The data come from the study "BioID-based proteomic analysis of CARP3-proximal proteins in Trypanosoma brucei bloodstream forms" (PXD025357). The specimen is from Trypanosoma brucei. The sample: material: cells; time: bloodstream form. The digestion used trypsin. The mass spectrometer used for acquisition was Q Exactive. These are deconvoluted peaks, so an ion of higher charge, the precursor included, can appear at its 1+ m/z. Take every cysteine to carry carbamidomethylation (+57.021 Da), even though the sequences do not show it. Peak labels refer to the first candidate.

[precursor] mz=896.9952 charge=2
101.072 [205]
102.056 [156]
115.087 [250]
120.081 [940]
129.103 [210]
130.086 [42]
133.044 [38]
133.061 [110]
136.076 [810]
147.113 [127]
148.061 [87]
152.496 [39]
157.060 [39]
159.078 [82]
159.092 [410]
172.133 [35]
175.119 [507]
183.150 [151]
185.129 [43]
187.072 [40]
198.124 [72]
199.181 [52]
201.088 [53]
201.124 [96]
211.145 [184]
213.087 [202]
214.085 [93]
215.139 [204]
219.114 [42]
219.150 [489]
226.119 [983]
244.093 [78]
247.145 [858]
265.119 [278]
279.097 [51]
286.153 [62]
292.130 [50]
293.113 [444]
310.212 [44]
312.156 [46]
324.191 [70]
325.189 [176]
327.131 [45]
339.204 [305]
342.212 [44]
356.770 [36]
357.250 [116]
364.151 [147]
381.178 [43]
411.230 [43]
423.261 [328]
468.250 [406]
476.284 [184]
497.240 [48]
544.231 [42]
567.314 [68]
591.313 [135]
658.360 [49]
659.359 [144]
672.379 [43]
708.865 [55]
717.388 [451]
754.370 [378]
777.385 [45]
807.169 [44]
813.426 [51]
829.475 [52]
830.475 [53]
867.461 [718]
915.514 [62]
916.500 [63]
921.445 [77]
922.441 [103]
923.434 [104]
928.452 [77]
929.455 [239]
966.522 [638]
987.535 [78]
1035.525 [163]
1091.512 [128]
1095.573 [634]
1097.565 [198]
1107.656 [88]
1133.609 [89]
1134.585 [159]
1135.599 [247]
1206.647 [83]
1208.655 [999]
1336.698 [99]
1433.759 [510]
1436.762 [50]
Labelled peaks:
175.12  y1 +R
476.28  y4 +TIS
591.31  y5 +D
754.37  y6 +Y
867.46  y7 +L
966.52  y8 +V
1095.57  y9 +E
1208.66  y10 +L
1336.70  y11 +Q
1433.76  y12 +P
717.39  y12^2
247.15  b2 +VF
708.87  y12-NH3^2
219.15  a2
183.15  int. LP-CO
198.12  int. PQ-CO
201.12  int. IS
211.15  int. LP
215.14  int. TI
226.12  int. PQ
279.10  int. YD
339.20  int. LPQ
468.25  int. PQLE
567.31  int. PQLEV
101.07  Imm-Q
102.06  Imm-E
120.08  Imm-F
136.08  Imm-Y
What it could be:
1) VFLPQLEVLYDTISR (0.99)
Molecular formula: C84H133N19O24; Share of listed intensity explained: 63%; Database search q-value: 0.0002; Protein match: ELMO domain-containing protein (Tb09.160.1330, Q38FQ3); Species: Trypanosoma brucei; Precursor neutral mass: 1791.976 Da